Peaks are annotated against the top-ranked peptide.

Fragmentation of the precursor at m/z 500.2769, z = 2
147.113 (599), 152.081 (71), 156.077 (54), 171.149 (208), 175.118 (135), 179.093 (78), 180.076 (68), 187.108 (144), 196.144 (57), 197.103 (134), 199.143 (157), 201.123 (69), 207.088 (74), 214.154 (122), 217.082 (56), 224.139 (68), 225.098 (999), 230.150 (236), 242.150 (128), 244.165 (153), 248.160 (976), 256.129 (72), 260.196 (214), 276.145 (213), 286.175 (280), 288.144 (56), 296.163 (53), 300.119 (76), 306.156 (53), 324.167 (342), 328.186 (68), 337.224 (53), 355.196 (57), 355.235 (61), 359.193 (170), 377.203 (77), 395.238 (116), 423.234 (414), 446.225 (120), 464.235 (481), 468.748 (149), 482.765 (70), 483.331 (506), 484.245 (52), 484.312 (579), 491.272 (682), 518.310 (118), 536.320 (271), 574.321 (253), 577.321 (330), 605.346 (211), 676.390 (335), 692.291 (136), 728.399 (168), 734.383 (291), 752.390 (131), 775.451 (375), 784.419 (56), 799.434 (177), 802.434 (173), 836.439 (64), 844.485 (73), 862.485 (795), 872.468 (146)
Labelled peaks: {"147.11": "y1+", "171.15": "int(VV-CO)", "187.11": "int(SV)", "197.10": "a2+", "199.14": "int(VV)", "201.12": "int(IS)", "207.09": "b2-H2O+", "217.08": "int(SE)", "225.10": "b2+", "230.15": "y2-H2O+", "248.16": "y2+", "286.18": "int(SVV)", "306.16": "b3-H2O+", "324.17": "b3+", "359.19": "y3-H2O+", "377.20": "y3+", "395.24": "a4+", "423.23": "b4+", "446.23": "y4-H2O+", "464.24": "y4+", "491.27": "precursor-H2O++", "518.31": "b5-H2O+", "536.32": "b5+", "577.32": "y5+", "605.35": "b6-H2O+", "676.39": "y6+", "734.38": "b7-H2O+", "752.39": "b7+", "775.45": "y7+", "844.49": "y8-H2O+", "862.49": "y8+"}
Possible sequences:
- HSVVISETK, probability 99%
Theoretical neutral mass: 998.5397 Da; Explained intensity: 68%; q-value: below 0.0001; Residues the ladder does not order: none

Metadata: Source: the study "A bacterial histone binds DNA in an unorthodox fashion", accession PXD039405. Experimental condition: organism: Bdellovibrio bacteriovorus; material: cells; extract: whole cell extract; method: Q Exactive, HCD, 120 min gradient. Protease: trypsin. Dissociation method: HCD.